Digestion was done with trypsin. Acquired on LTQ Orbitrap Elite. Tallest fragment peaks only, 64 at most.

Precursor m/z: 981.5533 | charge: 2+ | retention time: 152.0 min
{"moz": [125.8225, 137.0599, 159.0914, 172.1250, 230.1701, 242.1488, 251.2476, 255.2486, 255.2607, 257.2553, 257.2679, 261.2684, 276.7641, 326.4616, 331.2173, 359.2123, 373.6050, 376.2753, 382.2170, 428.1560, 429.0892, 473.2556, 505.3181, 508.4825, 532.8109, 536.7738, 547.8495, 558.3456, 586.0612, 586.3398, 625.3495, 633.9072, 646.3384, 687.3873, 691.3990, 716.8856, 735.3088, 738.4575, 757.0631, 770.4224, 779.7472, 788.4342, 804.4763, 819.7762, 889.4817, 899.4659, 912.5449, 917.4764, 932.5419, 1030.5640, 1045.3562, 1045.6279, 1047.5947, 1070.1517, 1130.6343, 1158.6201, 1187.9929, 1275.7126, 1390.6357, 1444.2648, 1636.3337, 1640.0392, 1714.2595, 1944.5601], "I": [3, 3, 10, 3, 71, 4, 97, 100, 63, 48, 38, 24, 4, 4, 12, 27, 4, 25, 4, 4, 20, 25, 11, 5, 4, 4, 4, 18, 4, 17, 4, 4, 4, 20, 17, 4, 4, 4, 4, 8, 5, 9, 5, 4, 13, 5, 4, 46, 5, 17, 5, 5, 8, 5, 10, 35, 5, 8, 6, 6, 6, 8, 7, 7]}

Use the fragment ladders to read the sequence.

Precursor m/z 981.5533 at 2+ works out to 1961.092 Da neutral mass.

Take water plus a proton (19.018) as the start and read the y series from the C-terminus:
y1 376.2753: +357.2575 = K(+229.16)
y2 505.3181: +129.0428 = E
y3 691.3990: +186.0809 = W
y4 804.4763: +113.0773 = L/I
y5 932.5419: +128.0656 = Q
y6 1045.6279: +113.0860 = L/I
y8 1275.7126: +230.0847 = possibly E + T (order not shown)
Going from the last y ion to the whole peptide (MH+): 686.39 = a gap, not read here

The b ions, taken from the N-terminus, build up from a proton (1.007):
b1 359.2123: +358.2050 = E with the terminal +229.16
b2 473.2556: +114.0433 = N
b3 586.3398: +113.0842 = L/I
b4 687.3873: +101.0475 = T
b5 788.4342: +101.0469 = T
b6 917.4764: +129.0422 = E
b7 1030.5640: +113.0876 = L/I
b8 1158.6201: +128.0561 = Q

(tmt)-ENLTTELQLWEK(tmt) is the matched peptide, and its calculated mass is 1961.088 Da. Telling L from I takes more than these masses.

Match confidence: 99%
Assigned peaks: {"159.09": "W immonium", "230.17": "cleaved tag", "331.22": "a1+", "359.21": "b1+", "376.28": "y1+", "473.26": "b2+", "505.32": "y2+", "558.35": "a3+", "586.34": "b3+", "687.39": "b4+", "691.40": "y3+", "770.42": "b5-H2O+", "788.43": "b5+", "804.48": "y4+", "889.48": "a6+", "899.47": "b6-H2O+", "917.48": "b6+", "932.54": "y5+", "1030.56": "b7+", "1045.63": "y6+", "1158.62": "b8+", "1275.71": "y8+"}